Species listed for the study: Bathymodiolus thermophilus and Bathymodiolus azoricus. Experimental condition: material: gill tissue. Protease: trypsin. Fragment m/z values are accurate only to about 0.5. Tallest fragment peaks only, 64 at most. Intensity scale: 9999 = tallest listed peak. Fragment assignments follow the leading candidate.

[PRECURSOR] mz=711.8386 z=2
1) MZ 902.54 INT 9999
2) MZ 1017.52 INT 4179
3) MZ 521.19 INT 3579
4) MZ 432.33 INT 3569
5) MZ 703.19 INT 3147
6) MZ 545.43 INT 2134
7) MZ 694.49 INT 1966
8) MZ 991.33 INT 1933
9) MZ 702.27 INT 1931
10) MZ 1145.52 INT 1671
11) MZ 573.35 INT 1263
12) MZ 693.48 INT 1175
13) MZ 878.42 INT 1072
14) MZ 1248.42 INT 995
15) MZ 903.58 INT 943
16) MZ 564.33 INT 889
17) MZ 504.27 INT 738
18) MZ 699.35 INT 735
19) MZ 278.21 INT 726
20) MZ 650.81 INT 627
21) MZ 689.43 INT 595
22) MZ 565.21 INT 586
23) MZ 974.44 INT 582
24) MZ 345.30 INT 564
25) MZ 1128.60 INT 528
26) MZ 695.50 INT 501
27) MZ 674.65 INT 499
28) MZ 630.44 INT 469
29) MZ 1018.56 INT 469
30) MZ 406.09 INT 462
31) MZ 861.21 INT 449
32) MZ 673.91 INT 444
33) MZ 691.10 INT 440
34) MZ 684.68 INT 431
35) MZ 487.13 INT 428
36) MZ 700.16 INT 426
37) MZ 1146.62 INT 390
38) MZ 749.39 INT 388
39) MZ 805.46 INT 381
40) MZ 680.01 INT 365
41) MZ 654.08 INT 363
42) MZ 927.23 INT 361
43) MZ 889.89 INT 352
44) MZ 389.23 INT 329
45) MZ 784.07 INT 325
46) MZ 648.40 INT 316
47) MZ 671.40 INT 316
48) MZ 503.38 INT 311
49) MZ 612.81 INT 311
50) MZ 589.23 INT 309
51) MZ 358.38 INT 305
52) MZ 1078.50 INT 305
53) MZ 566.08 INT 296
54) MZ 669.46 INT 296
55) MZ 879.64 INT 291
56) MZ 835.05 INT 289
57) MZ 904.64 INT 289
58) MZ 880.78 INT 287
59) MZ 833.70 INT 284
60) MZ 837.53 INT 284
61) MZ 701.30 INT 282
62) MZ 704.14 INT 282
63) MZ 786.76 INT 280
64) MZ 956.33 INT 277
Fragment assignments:
345.30 y3 +GIR
432.33 y4 +S
545.43 y5 +I
805.46 y7 +ME
902.54 y8 +P
1017.52 y9 +D
1145.52 y10 +Q
573.35 y10(2+)
630.44 y11(2+) +N
278.21 b2 +YN
521.19 b4 +QD
749.39 b6 +PM
878.42 b7 +E
991.33 b8 +I
1078.50 b9 +S
1248.42 b11 +GI
1128.60 y10-NH3
564.33 y10-H2O(2+)
389.23 b3-NH3
503.38 b4-H2O
504.27 b4-NH3
974.44 b8-NH3
703.19 p-H2O(2+)
903.58 y8+i
1018.56 y9+i
1146.62 y10+i
Suggested sequence: YNQDPMEISGIR [99%]
Modifications: none
Chemical formula: C60H95N17O21S
Mass error: +1.2 ppm
Intensity explained: 69%
Cleavages seen: 10 of 11
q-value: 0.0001
Neutral mass: 1421.663 Da
Residues whose order the peaks leave open: G10-I11